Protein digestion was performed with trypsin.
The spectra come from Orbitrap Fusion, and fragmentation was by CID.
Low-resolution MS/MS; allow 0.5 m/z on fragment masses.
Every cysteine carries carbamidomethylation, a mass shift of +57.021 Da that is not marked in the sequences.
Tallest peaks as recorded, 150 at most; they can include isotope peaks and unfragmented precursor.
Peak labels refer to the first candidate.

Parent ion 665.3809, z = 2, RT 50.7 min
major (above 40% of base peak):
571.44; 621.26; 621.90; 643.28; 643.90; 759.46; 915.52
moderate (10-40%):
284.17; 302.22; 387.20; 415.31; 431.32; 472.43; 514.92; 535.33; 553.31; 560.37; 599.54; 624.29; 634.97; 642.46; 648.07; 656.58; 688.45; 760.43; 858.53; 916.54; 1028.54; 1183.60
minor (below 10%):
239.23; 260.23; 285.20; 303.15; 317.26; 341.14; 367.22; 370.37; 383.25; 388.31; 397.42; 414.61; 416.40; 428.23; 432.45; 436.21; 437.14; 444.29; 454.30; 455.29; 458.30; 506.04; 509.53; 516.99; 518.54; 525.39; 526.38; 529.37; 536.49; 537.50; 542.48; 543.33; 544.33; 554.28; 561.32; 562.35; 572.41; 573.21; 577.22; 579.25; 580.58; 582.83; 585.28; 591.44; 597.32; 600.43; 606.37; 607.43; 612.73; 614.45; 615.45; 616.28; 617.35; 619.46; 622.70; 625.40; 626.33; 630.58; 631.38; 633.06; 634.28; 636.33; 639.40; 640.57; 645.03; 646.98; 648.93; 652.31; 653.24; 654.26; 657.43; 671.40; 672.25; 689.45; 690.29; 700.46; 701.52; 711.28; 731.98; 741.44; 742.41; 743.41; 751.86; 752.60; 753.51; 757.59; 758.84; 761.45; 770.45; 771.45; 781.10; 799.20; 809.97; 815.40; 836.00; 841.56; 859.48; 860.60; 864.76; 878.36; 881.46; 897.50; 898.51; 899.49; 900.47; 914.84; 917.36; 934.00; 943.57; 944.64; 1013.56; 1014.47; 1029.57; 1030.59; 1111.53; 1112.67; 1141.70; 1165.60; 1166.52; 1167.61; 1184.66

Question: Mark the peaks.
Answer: b3-18 at 284.17, b3 at 302.22, y3 at 317.26, b4 at 415.31, b4 iso1 at 416.40, y4 at 431.32, y4 iso1 at 432.45, b5-18 at 454.30, b5-18 iso1 at 455.29, b5 at 472.43, y10^2 at 514.92, y5-17 at 543.33, y5-17 iso1 at 544.33, b6-18 at 553.31, b6-18 iso1 at 554.28, y5 at 560.37, y5 iso1 at 561.32, b6 at 571.44, b6 iso1 at 572.41, a7 at 614.45, y12^2 at 621.90, b7 at 642.46, prec-18^2 at 656.58, y6-17 at 671.40, y6-17 iso1 at 672.25, y6 at 688.45, y6 iso1 at 689.45, y7-17 at 742.41, y7-17 iso1 at 743.41, b8-17 at 753.51, y7 at 759.46, y7 iso1 at 760.43, b8 at 770.45, b8 iso1 at 771.45, y8-17 at 841.56, y8 at 858.53, y8 iso1 at 859.48, y9-18 at 897.50, y9-17 at 898.51, y9 at 915.52, y9 iso1 at 916.54, b10 at 1013.56, b10 iso1 at 1014.47, y10 at 1028.54, y10 iso1 at 1029.57, b12 at 1183.60, b12 iso1 at 1184.66

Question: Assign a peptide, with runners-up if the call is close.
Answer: STLLGVAQENGIK
Confidence in the match: confident

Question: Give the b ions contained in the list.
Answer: b3, b4, b5, b6, b7, b8, b10 and b12.

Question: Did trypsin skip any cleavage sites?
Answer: Zero missed sites.